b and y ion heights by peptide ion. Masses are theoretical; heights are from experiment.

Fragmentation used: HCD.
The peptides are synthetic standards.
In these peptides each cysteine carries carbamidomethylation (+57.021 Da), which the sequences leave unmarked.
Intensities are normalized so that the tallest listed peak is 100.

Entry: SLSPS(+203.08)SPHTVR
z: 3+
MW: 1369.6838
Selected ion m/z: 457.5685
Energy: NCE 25
175.12   5 "y1"
201.12   100 "b2"
274.19   1 "y2"
288.16   31 "b3"
305.18   4 "y5++"
348.69   4 "y6++"
375.24   2 "y3"
542.28   19 "y8++"
585.79   21 "y9++"
609.35   21 "y5"
696.38   10 "y6"

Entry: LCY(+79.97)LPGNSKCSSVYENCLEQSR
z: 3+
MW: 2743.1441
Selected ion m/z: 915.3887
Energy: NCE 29
175.12   2 "y1"
262.15   4 "y2"
274.12   15 "b2"
390.21   6 "y3"
517.15   59 "b3"
519.25   9 "y4"
599.76   2 "y9++"
630.24   29 "b4"
632.34   5 "y5"
727.29   1 "b5"
792.37   7 "y6"
880.39   2 "y14++"
898.35   2 "b7"
906.41   18 "y7"
923.91   4 "y15++"
980.93   2 "y16++"
985.38   1 "b8"
1009.44   5 "y17++"
1035.45   16 "y8"
1057.97   100 "y18++"
1114.51   11 "y19++"
1198.52   23 "y9"
1236.02   14 "y20++"
1297.58   3 "y10"
1316.04   3 "y21++"
1384.62   4 "y11"
1471.65   3 "y12"
1631.68   2 "y13"

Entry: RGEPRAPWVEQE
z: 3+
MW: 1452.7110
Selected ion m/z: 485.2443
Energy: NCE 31
148.06   23 "y1"
276.12   7 "y2"
298.67   2 "b5++"
334.19   3 "b6++"
343.17   10 "b3"
382.71   1 "b7++"
475.75   49 "b8++"
525.29   82 "b9++"
589.81   100 "b10++"
653.84   27 "b11++"

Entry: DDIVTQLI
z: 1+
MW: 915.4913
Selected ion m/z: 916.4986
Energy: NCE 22
344.15   4 "b3"
373.24   11 "y3"
443.21   18 "b4"
474.29   26 "y4"
544.26   9 "b5"
573.36   5 "y5"
672.32   35 "b6"
785.40   100 "b7"

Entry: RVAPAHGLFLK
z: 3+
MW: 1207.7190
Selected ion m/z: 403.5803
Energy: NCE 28
147.11   26 "y1"
212.64   1 "b4++"
256.18   1 "b2"
260.20   9 "y2"
316.68   24 "b6++"
327.21   29 "b3"
345.20   98 "b7++"
357.72   25 "y6++"
401.74   100 "b8++"
407.27   7 "y3"
424.27   1 "b4"
441.76   3 "y8++"
475.27   54 "b9++"
477.28   1 "y9++"
495.30   74 "b5"
520.35   4 "y4"
531.81   5 "b10++"
577.37   33 "y5"
632.36   4 "b6"
689.38   2 "b7"
714.43   8 "y6"
785.47   2 "y7"
802.47   2 "b8"
949.54   2 "b9"